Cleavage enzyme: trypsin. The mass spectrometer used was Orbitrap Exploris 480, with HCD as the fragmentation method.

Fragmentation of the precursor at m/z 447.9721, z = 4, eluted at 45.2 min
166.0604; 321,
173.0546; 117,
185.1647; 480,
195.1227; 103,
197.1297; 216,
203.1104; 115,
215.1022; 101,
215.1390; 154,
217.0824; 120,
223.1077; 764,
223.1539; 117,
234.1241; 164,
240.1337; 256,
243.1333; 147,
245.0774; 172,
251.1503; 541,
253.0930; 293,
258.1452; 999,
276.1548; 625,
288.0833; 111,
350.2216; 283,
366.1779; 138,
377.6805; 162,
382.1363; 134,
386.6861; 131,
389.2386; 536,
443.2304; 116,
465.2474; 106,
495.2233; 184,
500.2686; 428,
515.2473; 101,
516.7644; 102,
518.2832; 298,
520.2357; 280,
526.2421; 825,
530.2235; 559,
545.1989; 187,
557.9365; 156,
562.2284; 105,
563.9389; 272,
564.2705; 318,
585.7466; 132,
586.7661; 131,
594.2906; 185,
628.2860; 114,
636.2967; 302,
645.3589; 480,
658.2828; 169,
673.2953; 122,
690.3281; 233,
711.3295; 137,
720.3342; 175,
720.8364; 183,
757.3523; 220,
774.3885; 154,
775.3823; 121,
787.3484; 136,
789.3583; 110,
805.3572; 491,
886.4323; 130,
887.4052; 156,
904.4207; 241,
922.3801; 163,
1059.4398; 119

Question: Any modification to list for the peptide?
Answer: Yes, record deamidation on N9.

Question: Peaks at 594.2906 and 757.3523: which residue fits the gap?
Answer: The separation is 163.0617, consistent with tyrosine (Y) at residue mass 163.0633.

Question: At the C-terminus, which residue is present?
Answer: That is lysine (K).

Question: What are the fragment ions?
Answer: 276.1548 = y2 +EK, 389.2386 = y3 +L, 195.1227 = y3++, 518.2832 = y4 +E, 690.3281 = y6 +GD, 805.3572 = y7 +N(+0.98), 904.4207 = y8 +V, 516.7644 = y9++ +K, 720.3342 = y12++ +DEY, 526.2421 = y13+++ +H, 563.9389 = y14+++ +I, 350.2216 = b3 +VIH, 465.2474 = b4 +D, 594.2906 = b5 +E, 757.3523 = b6 +Y, 443.2304 = b7++ +K, 636.2967 = b11++, 258.1452 = y2-H2O, 500.2686 = y4-H2O, 673.2953 = y6-NH3, 787.3484 = y7-H2O, 886.4323 = y8-H2O, 887.4052 = y8-NH3, 711.3295 = y12-H2O++, 185.1647 = a2, 173.0546 = int. N(+0.98)G, 215.1022 = int. VN(+0.98), 215.1390 = int. EL-CO, 217.0824 = int. DE-CO, 223.1539 = int. IH-CO, 243.1333 = int. EL, 245.0774 = int. DE, 251.1503 = int. IH, 253.0930 = int. HD, 288.0833 = int. N(+0.98)GD, 366.1779 = int. IHD, 382.1363 = int. HDE, 495.2233 = int. IHDE, 545.1989 = int. HDEY, 564.2705 = y14+++ iso1, 720.8364 = y12++ iso1

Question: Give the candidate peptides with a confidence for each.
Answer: VIHDEYKVN(+0.98)GDELEK [almost certain]

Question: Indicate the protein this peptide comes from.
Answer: Secretory-abundant heat soluble protein 1 (SAHS1, J7MFT5, Ramazzottius varieornatus), residues 136 to 150.

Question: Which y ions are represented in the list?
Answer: y2, y3, y4, y6, y7, y8, y9, y12, y13 and y14.